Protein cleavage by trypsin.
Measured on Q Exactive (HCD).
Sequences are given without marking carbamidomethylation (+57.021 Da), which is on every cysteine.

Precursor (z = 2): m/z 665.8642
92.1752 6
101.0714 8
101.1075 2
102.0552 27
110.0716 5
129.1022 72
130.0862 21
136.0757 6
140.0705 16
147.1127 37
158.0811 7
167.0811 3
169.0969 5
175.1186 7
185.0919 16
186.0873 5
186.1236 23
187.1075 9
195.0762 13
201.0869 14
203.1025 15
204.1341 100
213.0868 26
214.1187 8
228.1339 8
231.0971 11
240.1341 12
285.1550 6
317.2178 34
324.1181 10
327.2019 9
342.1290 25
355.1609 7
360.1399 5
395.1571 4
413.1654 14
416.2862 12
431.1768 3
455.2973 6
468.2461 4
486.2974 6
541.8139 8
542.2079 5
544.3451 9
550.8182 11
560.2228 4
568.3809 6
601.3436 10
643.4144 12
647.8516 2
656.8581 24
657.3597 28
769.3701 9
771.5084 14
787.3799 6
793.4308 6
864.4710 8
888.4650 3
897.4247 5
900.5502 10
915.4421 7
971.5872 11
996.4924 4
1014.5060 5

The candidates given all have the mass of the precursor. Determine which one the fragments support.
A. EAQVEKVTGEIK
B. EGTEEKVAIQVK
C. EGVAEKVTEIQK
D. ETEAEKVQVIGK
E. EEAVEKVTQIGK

Answer: D, ETEAEKVQVIGK. How many b and y ions match? 3 for A, 2 for B, 2 for C, 19 for D and 5 for E.

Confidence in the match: confident, 99%
Interpreted peaks:
101.0714 Imm-Q
101.1075 Imm-K
102.0552 a1
129.1022 y1-H2O
130.0862 y1-NH3
147.1127 y1
186.1236 y2-H2O
187.1075 y2-NH3
201.0869 int(EA)
203.1025 a2
204.1341 y2
213.0868 b2-H2O
228.1339 int(VQ)
231.0971 b2
317.2178 y3
327.2019 int(VQV)
342.1290 b3-H2O
360.1399 b3
413.1654 b4-H2O
416.2862 y4
431.1768 b4
455.2973 int(KVQV)
486.2974 y9²⁺
541.8139 y10-H2O²⁺
542.2079 b5-H2O
544.3451 y5
550.8182 y10²⁺
560.2228 b5
601.3436 y11²⁺
643.4144 y6
656.8581 prec-H2O²⁺
657.3597 prec-H2O²⁺ 13C
769.3701 b7-H2O
771.5084 y7
787.3799 b7
897.4247 b8-H2O
900.5502 y8
915.4421 b8
971.5872 y9
996.4924 b9-H2O
1014.5060 b9